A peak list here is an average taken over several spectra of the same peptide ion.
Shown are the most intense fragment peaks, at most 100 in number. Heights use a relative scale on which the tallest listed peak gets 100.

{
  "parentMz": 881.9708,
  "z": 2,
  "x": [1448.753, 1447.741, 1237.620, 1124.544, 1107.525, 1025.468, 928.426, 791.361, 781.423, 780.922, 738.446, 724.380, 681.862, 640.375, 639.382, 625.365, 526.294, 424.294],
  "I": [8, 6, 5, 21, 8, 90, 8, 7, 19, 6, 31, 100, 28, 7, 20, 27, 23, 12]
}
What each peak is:
791.361	y7
928.426	y8
1025.468	y9
1124.544	y10
1237.620	y11
1447.741	y13
724.380	y13++
780.922	y14++
526.294	b5
639.382	b6
738.446	b7
640.375	b6 13C
1448.753	y13 13C
ID: MAIPLLVPHMNLNDGK
Confidence: highly likely
Alternatives: none
Mods: none | Formula: C78H131N21O21S2 | Cleavages seen: 7 of 15 | Order not shown by the fragments: M1-A2, P4-L5, M10-K16

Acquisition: Sample: Zea mays. Acquired with CID fragmentation.